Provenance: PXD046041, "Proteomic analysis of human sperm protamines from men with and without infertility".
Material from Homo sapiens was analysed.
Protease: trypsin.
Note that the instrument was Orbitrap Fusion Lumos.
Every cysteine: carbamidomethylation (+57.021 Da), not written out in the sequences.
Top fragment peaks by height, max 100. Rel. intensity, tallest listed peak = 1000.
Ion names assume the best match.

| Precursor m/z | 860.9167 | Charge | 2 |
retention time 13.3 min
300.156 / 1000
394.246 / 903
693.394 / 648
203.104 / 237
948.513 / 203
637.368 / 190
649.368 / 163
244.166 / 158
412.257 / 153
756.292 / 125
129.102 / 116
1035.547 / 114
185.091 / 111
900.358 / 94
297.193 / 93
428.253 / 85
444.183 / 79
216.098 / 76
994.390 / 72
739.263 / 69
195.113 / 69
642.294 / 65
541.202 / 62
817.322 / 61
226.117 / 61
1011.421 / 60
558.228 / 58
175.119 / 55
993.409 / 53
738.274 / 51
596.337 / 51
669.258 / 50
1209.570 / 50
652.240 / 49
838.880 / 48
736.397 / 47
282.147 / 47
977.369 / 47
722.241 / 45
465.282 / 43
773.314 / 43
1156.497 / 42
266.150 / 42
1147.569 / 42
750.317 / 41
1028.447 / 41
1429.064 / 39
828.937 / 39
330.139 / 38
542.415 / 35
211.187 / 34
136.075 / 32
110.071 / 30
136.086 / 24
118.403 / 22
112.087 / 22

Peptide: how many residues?
Number of residues: 17.

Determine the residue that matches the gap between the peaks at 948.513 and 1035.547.
The distance between the peaks is 87.034, which fits the residue mass of serine (S), 87.032.

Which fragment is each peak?
y2 203.10 | y3 300.16 | y4 428.25 | y6 596.34 | y7 693.39 | y10 948.51 | y11 1035.55 | b2 216.10 | b3 330.14 | b4 444.18 | b5 558.23 | b7 773.31 | b10 1028.45 | y2-H2O 185.09 | y3-H2O 282.15 | b5-NH3 541.20 | b6-NH3 669.26 | b7-NH3 756.29 | b10-NH3 1011.42 | internal-PP 195.11 | internal-APP 266.15 | internal-PAK 297.19 | internal-PPAK 394.25

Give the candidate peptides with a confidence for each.
NTNNNQSPSAPPAKPPS - 0.99

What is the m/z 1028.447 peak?
You are looking at b10 at m/z 1028.447, which corresponds to the first 10 residues (NTNNNQSPSA), charge 1+.